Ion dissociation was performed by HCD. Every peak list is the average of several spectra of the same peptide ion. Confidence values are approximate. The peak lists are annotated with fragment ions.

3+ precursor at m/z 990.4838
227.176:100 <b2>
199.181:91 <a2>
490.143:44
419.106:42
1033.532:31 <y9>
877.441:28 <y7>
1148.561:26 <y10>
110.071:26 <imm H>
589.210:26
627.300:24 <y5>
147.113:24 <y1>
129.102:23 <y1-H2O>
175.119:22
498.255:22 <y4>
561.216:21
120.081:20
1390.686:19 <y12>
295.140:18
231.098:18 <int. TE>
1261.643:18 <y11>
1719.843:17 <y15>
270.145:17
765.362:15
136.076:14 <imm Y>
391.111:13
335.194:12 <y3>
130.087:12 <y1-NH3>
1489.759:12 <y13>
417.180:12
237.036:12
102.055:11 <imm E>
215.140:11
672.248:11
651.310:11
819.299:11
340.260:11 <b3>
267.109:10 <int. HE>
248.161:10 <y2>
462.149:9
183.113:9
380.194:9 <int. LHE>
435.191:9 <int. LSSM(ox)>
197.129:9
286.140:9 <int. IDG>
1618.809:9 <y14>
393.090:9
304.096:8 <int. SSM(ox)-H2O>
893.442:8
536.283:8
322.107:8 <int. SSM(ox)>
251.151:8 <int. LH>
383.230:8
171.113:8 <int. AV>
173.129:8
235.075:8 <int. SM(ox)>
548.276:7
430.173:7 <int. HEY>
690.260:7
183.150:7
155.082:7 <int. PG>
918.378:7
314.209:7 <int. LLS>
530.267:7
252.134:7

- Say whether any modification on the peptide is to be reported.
  Yes, it is modified: oxidation on M6 and a hexose on C9.

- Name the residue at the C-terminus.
  It is lysine (K).

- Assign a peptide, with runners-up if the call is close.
  * ILLSSM(ox)PGC(hex)AVTEVEIDGVLHEYSTK [98%]

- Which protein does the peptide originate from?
  DNA-directed RNA polymerase subunit alpha (rpoA, P0A7Z4), residues 46 to 71.

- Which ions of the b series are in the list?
  b2 and b3.